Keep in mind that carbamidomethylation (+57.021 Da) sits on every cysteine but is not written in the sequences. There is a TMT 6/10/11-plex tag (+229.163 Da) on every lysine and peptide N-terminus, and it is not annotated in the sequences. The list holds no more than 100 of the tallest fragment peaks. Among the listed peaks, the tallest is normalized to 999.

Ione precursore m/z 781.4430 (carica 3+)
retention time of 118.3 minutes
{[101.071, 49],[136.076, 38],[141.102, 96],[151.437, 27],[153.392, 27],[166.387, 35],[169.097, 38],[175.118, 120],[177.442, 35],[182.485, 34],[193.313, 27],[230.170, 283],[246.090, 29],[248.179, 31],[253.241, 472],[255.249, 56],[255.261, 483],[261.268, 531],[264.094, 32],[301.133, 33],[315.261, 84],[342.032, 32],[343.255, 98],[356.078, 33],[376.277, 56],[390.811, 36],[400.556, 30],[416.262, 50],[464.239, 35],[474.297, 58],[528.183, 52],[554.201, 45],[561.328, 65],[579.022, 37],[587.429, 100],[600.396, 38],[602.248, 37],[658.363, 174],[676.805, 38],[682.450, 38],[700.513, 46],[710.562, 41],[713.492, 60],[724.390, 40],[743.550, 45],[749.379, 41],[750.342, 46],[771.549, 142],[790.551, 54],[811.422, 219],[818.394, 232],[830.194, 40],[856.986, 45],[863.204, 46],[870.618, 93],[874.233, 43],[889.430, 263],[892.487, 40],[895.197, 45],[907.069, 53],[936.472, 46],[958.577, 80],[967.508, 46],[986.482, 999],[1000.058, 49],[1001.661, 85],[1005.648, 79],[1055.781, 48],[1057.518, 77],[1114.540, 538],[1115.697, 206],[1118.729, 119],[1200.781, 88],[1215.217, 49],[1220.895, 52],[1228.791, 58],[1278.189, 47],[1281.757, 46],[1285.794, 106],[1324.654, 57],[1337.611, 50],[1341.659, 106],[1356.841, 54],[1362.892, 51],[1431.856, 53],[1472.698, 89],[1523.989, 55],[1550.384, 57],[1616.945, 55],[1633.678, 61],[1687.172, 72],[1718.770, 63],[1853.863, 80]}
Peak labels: internal-AP-CO 141.102; internal-AP 169.097; y1 175.118; whole tag 230.170; internal-MN 246.090; y4 416.262; b1 587.429; y7 658.363; b2 700.513; a3 743.550; b3 771.549; y8 818.394; b4 870.618; y9 889.430; y10 986.482; b5 1001.661; y11 1057.518; y12 1114.540; b6 1115.697; b7 1228.791; b8 1285.794; y14-NH3 1324.654; y14 1341.659; b9 1356.841; y15 1472.698
Candidates:
- KLAVMNIGAPACGANAAVR (confidence 0.99)
Calculated monoisotopic mass: 2341.3128 Da | Mass error: -2.4 ppm | Matched intensity: 46% | Bonds covered: 14 of 18 | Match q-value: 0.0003 | From protein: 6-phosphofructokinase (MGAL_10B043406, A0A8B6H944)

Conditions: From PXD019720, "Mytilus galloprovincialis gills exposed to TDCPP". The sample derives from Mytilus galloprovincialis. Sample conditions: run type: fraction series; material: gills; mixed conditions: control, solvent control (acetone) and TDCPP 10 µg/L at 7 and 28 days; extract: high pH reversed-phase peptide fraction; fraction: fraction 8. Digest: trypsin. Spectra were acquired on LTQ Orbitrap Elite.